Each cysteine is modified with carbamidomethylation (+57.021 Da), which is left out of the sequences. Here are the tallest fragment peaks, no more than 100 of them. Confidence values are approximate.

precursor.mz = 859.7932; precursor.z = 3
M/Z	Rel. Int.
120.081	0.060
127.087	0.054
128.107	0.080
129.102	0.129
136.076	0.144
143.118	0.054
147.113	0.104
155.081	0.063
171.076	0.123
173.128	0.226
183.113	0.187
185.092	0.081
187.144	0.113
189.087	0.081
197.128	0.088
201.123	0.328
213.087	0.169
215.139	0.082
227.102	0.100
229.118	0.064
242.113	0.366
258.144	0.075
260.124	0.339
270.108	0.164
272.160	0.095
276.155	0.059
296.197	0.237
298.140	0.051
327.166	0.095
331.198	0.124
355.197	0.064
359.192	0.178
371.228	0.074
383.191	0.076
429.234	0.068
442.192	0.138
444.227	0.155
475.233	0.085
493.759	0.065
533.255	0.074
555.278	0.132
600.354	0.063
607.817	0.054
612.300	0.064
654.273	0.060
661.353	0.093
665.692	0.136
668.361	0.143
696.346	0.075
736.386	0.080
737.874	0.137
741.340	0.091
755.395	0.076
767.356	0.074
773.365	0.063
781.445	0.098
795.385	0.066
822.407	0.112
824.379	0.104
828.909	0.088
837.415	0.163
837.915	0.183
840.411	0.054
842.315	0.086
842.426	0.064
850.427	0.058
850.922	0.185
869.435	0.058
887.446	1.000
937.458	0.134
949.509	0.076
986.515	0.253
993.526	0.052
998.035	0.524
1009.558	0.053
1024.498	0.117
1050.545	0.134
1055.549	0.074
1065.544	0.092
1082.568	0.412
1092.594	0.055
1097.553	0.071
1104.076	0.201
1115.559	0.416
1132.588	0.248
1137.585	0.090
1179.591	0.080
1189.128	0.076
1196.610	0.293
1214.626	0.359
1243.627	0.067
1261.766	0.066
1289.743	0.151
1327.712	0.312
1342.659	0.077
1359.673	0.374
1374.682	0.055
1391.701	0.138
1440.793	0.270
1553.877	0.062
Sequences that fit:
- VTLGPDPSEQILLVEVPEKQEEK - 99%
PTMs: none | Calculated mass: 2576.3585 Da | Error: -0.3 ppm | Bonds covered: 17 of 22 | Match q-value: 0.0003 | Precursor neutral mass: 2576.358 Da | Termini: one end was not made by the enzyme
Peak identities:
internal GP-CO: 127.09
y1-H2O: 129.10
y1: 147.11
internal GP: 155.08
a2: 173.13
b2-H2O: 183.11
internal PS: 185.09
internal TL-CO: 187.14
internal VP: 197.13
b2: 201.12
internal PD: 213.09
internal TL: 215.14
internal PE: 227.10
internal VE: 229.12
y2-H2O: 258.14
internal GPD: 270.11
internal TLG: 272.16
y2: 276.16
b3-H2O: 296.20
internal PEK: 355.20
b4: 371.23
internal LGPD: 383.19
internal PSEQ: 442.19
y7++: 444.23
y8++: 493.76
y4: 533.26
internal PSEQI: 555.28
y10++: 607.82
internal PEKQE: 612.30
internal PDPSEQ: 654.27
y5: 661.35
internal PSEQIL: 668.36
internal PEKQEE: 741.34
y20+++: 755.40
y6-NH3: 773.37
y7-H2O: 869.44
y7: 887.45
y16++: 949.51
y8: 986.52
y17++: 998.04
b10: 1024.50
y18++: 1055.55
y9-H2O: 1097.55
y19++: 1104.08
y9: 1115.56
y20++: 1132.59
b11: 1137.59
y21++: 1189.13
y10-H2O: 1196.61
y10: 1214.63
y11: 1327.71
y12: 1440.79
y13: 1553.88

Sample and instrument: In terms of species, the sample is from Bos taurus. Experimental condition: material: rod outer segment membranes. The sample was digested using trypsin. Spectra were recorded on Orbitrap Exploris 480 using HCD fragmentation.